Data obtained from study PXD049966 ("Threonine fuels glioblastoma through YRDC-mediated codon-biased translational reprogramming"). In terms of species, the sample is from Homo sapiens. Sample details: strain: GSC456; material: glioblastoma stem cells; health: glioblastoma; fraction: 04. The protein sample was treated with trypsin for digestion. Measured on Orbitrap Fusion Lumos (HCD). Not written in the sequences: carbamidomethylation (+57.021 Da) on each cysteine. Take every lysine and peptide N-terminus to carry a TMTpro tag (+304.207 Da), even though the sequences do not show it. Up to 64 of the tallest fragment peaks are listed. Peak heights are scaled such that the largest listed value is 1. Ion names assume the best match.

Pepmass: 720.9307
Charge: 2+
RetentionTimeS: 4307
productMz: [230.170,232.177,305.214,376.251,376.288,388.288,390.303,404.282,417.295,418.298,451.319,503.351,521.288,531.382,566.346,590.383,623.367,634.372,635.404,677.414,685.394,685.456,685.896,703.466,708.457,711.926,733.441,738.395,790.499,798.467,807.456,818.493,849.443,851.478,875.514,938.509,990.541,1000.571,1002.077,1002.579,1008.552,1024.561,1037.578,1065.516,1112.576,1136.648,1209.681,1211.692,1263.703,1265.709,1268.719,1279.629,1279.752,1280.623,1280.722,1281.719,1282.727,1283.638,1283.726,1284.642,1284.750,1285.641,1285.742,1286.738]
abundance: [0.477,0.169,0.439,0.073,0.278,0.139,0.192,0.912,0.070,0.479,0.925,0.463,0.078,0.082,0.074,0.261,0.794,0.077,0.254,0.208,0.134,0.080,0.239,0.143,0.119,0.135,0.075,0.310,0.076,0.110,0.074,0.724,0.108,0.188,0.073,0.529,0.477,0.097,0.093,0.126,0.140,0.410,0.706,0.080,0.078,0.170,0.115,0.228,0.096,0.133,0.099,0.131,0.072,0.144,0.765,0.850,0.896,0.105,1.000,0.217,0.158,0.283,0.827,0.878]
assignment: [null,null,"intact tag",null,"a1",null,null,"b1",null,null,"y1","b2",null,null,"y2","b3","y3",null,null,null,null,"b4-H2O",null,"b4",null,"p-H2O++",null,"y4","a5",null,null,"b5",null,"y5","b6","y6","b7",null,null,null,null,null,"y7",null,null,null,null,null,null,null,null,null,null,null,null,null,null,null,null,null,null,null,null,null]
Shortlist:
1. VVSLDGDK, probability 0.99
Mass error: -0.9 ppm | Intensity explained: 40% | Bonds covered: 7 of 7 | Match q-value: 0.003 | Protein: Fatty acid-binding protein, brain (FABP7, O15540) | Protein's organism: Homo sapiens | Order not fixed by the main ion series: none